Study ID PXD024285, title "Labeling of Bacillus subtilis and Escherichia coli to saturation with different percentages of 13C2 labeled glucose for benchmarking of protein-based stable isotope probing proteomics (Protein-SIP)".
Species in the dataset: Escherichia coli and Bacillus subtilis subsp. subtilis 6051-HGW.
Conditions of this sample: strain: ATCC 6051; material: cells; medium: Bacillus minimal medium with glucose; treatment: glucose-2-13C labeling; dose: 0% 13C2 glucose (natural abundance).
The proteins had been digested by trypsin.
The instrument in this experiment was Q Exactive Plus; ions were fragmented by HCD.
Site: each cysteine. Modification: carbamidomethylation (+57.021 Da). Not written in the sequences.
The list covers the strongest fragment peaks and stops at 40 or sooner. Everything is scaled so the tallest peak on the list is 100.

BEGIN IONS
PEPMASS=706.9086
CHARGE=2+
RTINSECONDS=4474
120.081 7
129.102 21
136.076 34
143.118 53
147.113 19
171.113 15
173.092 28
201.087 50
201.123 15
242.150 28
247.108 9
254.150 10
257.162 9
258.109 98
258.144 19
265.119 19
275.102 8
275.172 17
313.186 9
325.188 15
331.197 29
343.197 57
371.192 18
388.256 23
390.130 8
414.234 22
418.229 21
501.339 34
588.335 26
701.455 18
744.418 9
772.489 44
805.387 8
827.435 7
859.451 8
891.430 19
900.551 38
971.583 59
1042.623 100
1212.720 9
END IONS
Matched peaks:
147.113  y(1)
275.172  y(2)
388.256  y(3)
501.339  y(4)
701.455  y(6)
772.489  y(7)
900.551  y(8)
971.583  y(9)
1042.623  y(10)
1212.720  y(12)
201.087  b(2)
258.109  b(3)
371.192  b(4)
129.102  y(1)-H2O
257.162  y(2)-H2O
258.144  y(2)-NH3
173.092  a(2)
343.197  a(4)
143.118  internal GI-CO
171.113  internal GI
201.123  internal TV
242.150  internal IQ
313.186  internal GIAA
Matches: {"AEGIAAQATVLIQK": 0.99}
Calculated monoisotopic mass: 1411.8035 Da; Bonds covered: 11 of 13; Protein match: 2-C-methyl-D-erythritol 2,4-cyclodiphosphate synthase (ispF, Q06756); Organism: Bacillus subtilis; Residues the ladder does not order: A1-E2, T9-V10